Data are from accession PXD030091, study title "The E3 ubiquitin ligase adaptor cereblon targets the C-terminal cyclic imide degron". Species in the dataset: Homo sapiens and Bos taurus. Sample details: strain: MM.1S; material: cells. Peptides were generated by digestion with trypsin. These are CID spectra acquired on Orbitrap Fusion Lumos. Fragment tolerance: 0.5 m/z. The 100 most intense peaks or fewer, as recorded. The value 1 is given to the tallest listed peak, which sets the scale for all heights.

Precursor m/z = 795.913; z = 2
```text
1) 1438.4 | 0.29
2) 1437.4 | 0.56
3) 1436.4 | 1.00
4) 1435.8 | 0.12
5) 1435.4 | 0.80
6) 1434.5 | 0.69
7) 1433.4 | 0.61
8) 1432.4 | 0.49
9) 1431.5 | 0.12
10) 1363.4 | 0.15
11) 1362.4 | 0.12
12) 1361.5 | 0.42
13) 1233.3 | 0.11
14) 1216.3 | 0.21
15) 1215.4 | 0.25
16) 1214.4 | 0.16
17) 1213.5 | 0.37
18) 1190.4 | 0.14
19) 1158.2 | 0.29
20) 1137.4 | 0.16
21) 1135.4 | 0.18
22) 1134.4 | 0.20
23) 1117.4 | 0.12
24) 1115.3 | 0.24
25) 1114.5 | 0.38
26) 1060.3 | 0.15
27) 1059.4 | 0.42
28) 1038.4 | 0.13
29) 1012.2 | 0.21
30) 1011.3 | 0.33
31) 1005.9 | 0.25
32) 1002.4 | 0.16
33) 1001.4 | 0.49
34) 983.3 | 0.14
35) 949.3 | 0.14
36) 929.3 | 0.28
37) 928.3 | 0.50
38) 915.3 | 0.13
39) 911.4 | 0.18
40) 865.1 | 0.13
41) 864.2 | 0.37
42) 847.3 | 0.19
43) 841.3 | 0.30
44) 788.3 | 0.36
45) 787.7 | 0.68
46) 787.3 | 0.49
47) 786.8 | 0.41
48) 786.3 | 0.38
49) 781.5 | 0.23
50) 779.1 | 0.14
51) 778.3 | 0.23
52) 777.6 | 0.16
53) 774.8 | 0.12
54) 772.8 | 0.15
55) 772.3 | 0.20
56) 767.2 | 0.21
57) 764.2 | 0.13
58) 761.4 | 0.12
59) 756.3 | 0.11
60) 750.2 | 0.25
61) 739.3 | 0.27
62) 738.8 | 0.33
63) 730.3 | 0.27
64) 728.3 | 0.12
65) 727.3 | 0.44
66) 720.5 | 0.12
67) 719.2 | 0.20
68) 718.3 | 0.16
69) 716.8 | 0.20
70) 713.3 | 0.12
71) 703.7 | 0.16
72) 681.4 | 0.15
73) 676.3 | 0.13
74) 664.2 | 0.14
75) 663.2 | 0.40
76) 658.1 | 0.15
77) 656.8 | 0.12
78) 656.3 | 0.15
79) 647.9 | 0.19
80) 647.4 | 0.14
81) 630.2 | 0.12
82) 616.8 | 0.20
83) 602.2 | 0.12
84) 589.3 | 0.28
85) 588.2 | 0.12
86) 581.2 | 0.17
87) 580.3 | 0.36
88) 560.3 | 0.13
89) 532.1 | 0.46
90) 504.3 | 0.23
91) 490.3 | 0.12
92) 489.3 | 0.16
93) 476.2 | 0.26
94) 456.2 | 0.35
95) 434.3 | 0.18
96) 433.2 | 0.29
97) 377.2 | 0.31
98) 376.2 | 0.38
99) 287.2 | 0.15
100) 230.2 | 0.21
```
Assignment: [TMT6plex]-GNMMSNFFGK[TMT6plex] - 99%
PTMs: a TMT 6/10/11-plex tag on the N-terminus and a TMT 6/10/11-plex tag on K10
Theoretical neutral mass: 1589.8100 Da
Share of listed intensity explained: 31%
Bonds covered: 9 of 9
Source protein: DNA polymerase delta subunit 3 (POLD3, Q15054)
Residues: 232-241
Organism: Homo sapiens
Neutral mass: 1589.811 Da
What each peak is: precursor-NH3 2+ at 787.7, y6 at 928.3, precursor-H2O 2+ at 787.3, b3 at 532.1, y4 at 727.3, y7 at 1059.4, b4 at 663.2, y1 at 376.2, b6 at 864.2, y3 at 580.3, b7 at 1011.3, y5 at 841.3, y2 at 433.2, y6 isotope at 929.3, b5 at 750.2, b9 at 1215.4, b7 isotope at 1012.2, b9 isotope at 1216.3, b6-NH3 at 847.3, y6-NH3 at 911.4, y3 isotope at 581.2, y7 isotope at 1060.3, b1 at 287.2, y8 at 1190.4, b4 isotope at 664.2, b6 isotope at 865.1, y4 isotope at 728.3